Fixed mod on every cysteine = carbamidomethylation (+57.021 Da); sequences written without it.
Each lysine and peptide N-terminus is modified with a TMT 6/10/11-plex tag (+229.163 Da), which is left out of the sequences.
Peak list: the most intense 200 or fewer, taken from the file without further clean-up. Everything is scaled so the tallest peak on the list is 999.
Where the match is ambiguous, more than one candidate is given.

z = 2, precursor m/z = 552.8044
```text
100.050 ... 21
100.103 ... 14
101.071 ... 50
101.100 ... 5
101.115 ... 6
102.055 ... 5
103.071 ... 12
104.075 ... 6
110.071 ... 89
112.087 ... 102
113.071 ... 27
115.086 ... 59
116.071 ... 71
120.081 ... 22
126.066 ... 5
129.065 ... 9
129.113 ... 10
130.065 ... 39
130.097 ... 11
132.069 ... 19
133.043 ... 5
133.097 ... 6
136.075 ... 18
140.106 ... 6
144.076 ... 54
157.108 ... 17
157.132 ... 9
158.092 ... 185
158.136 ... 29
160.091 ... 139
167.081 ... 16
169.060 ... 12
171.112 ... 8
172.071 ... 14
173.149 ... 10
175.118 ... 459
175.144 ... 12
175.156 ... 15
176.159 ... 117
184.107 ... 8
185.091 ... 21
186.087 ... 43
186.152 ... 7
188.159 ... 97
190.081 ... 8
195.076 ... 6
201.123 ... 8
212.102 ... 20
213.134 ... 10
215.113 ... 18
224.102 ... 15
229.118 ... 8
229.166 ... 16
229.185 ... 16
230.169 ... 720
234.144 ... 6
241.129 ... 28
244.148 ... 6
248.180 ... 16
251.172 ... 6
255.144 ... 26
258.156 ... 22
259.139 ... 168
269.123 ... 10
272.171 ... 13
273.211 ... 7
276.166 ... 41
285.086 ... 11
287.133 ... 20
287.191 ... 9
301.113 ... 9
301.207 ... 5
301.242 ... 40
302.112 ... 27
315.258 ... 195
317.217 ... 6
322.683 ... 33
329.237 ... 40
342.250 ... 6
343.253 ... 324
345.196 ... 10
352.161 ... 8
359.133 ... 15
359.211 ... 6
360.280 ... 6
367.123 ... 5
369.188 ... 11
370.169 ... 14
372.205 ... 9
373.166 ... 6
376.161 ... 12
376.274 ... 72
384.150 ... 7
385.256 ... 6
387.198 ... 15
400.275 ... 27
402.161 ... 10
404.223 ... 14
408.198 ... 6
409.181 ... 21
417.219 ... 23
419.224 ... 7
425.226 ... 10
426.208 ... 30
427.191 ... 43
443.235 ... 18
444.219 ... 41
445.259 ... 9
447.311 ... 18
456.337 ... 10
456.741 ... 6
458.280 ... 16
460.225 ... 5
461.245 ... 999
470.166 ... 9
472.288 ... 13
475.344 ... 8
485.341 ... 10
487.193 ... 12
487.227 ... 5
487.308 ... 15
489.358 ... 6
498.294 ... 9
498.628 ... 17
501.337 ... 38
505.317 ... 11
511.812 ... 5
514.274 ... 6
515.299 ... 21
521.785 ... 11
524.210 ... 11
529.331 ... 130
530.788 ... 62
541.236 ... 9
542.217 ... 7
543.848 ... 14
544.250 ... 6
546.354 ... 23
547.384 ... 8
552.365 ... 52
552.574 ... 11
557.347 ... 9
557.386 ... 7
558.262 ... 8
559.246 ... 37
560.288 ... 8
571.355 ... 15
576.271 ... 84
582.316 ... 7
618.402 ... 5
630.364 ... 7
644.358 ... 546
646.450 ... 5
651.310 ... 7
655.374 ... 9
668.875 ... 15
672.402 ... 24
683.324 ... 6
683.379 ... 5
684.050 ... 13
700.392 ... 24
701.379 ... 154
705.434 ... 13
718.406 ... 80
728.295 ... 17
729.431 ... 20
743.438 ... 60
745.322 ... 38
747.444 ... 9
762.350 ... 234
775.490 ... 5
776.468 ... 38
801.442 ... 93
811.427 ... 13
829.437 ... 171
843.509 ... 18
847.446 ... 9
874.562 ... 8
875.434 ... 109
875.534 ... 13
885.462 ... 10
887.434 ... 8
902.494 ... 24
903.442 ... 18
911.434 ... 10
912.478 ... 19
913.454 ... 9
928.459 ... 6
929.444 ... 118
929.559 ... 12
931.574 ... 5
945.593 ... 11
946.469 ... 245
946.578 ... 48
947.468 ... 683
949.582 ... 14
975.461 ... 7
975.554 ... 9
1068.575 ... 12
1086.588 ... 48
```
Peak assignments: 101.071 is Imm-Q | 112.087 is Imm-R-NH3 | 129.113 is Imm-R | 157.108 is y(1)-H2O | 158.092 is y(1)-NH3 | 175.118 is y(1) | 186.087 is int. GQ | 230.169 is whole tag | 258.156 is y(2)-H2O | 259.139 is y(2)-NH3 | 269.123 is int. GQT-H2O | 276.166 is y(2) | 287.133 is int. GQT | 301.113 is int. DGQ | 302.112 is int. WD | 315.258 is a(1) | 343.253 is b(1) | 359.133 is int. WDG | 373.166 is y(6)-NH3 2+ | 387.198 is y(3)-NH3 | 402.161 is int. DGQT | 404.223 is y(3) | 443.235 is y(4)-H2O | 444.219 is y(4)-NH3 | 461.245 is y(4) | 487.193 is int. WDGQ | 501.337 is a(2) | 529.331 is b(2) | 558.262 is y(5)-H2O | 559.246 is y(5)-NH3 | 576.271 is y(5) | 644.358 is b(3) | 701.379 is b(4) | 745.322 is y(6)-NH3 | 762.350 is y(6) | 801.442 is a(5) | 811.427 is b(5)-H2O | 829.437 is b(5) | 912.478 is b(6)-H2O | 913.454 is b(6)-NH3
Potential peptides:
  LWDGQTR	0.99
Modified residues: only the fixed ones | Theoretical neutral mass: 1103.5926 Da | Precursor mass error: +1.4 ppm | Intensity explained: 56% | Cleavages seen: 6 of 6 | Protein match: Laminin subunit gamma-1 (NEMVEDRAFT_v1g119462, A7SIF3) | Residues: 278-284 | Order not shown by the fragments: none

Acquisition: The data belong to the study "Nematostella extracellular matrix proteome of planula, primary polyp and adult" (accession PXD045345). Organism: Nematostella vectensis. The sample: material: decellularized mesoglea (extracellular matrix). Proteolytic enzyme: trypsin. Analysis was carried out on Q Exactive.